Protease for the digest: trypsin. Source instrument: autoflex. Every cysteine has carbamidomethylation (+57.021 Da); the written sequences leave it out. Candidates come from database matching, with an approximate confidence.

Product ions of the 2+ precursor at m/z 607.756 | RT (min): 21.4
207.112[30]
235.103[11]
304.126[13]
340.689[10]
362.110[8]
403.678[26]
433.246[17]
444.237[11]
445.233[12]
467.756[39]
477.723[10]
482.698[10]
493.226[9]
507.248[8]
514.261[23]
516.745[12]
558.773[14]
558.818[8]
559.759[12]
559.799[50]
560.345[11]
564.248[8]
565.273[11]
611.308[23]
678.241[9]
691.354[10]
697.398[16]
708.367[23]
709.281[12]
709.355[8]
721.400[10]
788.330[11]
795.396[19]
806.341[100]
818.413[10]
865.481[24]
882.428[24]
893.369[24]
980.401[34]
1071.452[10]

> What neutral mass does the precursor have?
The neutral mass is 1213.497 Da, from (m/z − 1.00728) × 2.

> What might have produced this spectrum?
SFSSPPS(ph)PSNK (95%)

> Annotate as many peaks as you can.
445.233 y4 | 709.281 y6 | 806.341 y7 | 403.678 y7²⁺ | 893.369 y8 | 980.401 y9 | 564.248 y10²⁺ | 235.103 b2 | 514.261 y5-H3PO4 | 611.308 y6-H3PO4 | 708.367 y7-H3PO4 | 788.330 y7-H2O | 795.396 y8-H3PO4 | 882.428 y9-H3PO4 | 304.126 b3-H2O | 207.112 a2 | 558.773 precursor-H3PO4²⁺ | 362.110 internal-PPS(ph)

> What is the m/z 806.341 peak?
The ion y7 gives the peak at m/z 806.341; it corresponds to the last 7 residues (PPSPSNK), charge 1+.